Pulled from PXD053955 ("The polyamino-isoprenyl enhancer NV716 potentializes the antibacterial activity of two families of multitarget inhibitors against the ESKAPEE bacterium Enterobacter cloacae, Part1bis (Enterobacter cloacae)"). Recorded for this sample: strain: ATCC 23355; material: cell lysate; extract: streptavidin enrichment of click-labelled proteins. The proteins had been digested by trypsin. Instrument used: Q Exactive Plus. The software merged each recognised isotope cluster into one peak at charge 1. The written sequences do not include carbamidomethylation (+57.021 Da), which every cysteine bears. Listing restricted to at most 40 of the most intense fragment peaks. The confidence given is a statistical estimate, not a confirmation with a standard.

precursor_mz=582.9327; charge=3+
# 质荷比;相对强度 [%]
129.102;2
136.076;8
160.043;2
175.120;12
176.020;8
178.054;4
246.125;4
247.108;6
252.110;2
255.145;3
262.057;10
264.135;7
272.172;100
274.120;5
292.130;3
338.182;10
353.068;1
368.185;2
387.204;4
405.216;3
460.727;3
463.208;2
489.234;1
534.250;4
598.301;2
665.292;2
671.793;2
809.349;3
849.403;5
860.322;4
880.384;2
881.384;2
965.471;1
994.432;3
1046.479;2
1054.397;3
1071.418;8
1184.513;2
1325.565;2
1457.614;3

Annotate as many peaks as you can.
175.120 [y1 +R] | 272.172 [y2 +P] | 387.204 [y3 +D] | 665.292 [y5 +YD] | 809.349 [y7 +GS] | 880.384 [y8 +A] | 994.432 [y9 +N] | 671.793 [y12++ +PNH] | 292.130 [b2 +QY] | 405.216 [b3 +L] | 255.145 [y2-NH3] | 1325.565 [y12-NH3] | 274.120 [b2-H2O] | 598.301 [b5-H2O] | 368.185 [b6-H2O++] | 849.403 [b7-H2O] | 460.727 [b8-H2O++] | 489.234 [b9-H2O++] | 1457.614 [b13-H2O] | 264.135 [a2] | 252.110 [internal NH] | 463.208 [internal PNHN] | 136.076 [imm(Y)]

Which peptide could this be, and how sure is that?
QYLPNHNAGSYDDPR
Probability: 0.99

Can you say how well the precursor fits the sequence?
A theoretical m/z of 582.9325 puts the error at +0.3 ppm.